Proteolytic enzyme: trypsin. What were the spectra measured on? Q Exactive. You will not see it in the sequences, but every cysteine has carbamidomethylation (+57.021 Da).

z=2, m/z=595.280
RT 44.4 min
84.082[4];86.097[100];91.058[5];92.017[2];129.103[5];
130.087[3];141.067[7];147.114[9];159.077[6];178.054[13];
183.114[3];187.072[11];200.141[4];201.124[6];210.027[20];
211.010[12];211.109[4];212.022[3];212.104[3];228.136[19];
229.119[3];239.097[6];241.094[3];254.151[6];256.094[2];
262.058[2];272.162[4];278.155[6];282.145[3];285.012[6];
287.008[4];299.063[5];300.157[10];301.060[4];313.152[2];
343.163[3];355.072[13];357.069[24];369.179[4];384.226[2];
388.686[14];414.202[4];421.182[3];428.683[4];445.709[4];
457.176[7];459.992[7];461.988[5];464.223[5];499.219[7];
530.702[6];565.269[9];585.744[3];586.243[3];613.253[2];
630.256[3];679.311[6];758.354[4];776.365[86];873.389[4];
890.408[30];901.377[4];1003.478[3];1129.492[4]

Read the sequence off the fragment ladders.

With m/z 595.280 and charge 2+, the precursor has a neutral mass of 1188.545 Da.

We read the y series from the C-terminus, starting from water plus a proton (19.018):
y1 147.114: +128.096 = K
y2 278.155: +131.041 = M
y? 464.223: +186.068 = a gap (could be W, or A + D, or E + G, in either order)
y? 565.269: +101.046 = T
y? 679.311: +114.042 = N
y? 776.365: +97.054 = P
y? 890.408: +114.043 = N
Remaining mass between the last y ion and MH+: 299.14 = a gap (could be L/I + W, in either order)

Reading the b ions from the N-terminus, with a proton (1.007) as the start:
b? 187.072: +186.065 = a gap (could be W, or A + D, or E + G, in either order)
b? 300.157: +113.085 = L/I
b? 414.202: +114.045 = N

Together the steps give <186.065>LNPNT<186.068>MK, with each open stretch written as its mass. I and L are not distinguished.

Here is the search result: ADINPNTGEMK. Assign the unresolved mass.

AD weighs 186.064, for the gap of 186.065.
GE weighs 186.064, for the gap of 186.068.
Total: 1188.544 Da calculated, 1188.545 Da from the precursor.

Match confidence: near certain, 99%
Marked peaks: 147.11 y1; 278.16 y2; 464.22 y4; 565.27 y5; 679.31 y6; 776.37 y7; 388.69 y7^2; 890.41 y8; 445.71 y8^2; 187.07 b2; 300.16 b3; 414.20 b4; 129.10 y1-H2O; 130.09 y1-NH3; 758.35 y7-H2O; 873.39 y8-NH3; 282.15 b3-H2O; 159.08 a2; 272.16 a3; 200.14 int IN-CO; 201.12 int DI-CO; 212.10 int NP; 228.14 int IN; 229.12 int DI; 313.15 int PNT; 343.16 int DIN; 499.22 int PNTGE; 630.26 int PNTGEM; 84.08 K-NH3 immonium; 86.10 L/I immonium